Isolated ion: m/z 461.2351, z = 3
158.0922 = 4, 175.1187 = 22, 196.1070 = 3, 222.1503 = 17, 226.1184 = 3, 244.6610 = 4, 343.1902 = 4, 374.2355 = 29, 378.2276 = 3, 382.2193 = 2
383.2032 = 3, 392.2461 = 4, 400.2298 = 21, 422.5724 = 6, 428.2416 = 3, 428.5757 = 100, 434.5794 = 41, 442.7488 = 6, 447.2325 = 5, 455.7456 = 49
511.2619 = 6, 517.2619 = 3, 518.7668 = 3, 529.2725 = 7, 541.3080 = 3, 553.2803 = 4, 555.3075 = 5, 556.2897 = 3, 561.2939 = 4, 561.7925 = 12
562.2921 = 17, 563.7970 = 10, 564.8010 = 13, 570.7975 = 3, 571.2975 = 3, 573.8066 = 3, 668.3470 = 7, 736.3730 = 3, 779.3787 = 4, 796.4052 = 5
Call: (+304.21)-S(+79.97)PQREPQR (very strong)
Formula: C48[13C]7H94N17[15N]2O20P | Mass error: -0.1 ppm | Cleavages seen: 5 of 7 | Taxon: Homo sapiens | Precursor neutral mass: 1380.683 Da | Stretches of unproven order: P2-Q3, P6-Q7
Peaks accounted for: 158.0922 -> y1-NH3, 175.1187 -> y1, 226.1184 -> internal PQ, 343.1902 -> y5^2+, 378.2276 -> b4-H3PO4^2+, 382.2193 -> y3-H2O, 383.2032 -> y3-NH3, 400.2298 -> y3, 428.5757 -> prec-H3PO4^3+, 442.7488 -> b5-H3PO4^2+, 447.2325 -> y7-NH3^2+, 455.7456 -> y7^2+, 511.2619 -> y4-H2O, 529.2725 -> y4, 555.3075 -> b7-H3PO4^2+, 668.3470 -> y5-NH3, 736.3730 -> internal PQREPQ, 796.4052 -> y6-NH3

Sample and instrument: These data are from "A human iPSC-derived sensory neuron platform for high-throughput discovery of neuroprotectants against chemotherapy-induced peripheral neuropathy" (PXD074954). Organism(s): Homo sapiens. Conditions of this sample: run type: fraction series; extract: Fe-NTA phosphopeptide enrichment; fraction: 7. Digest: trypsin. Recorded with HCD fragmentation (instrument: Orbitrap Ascend).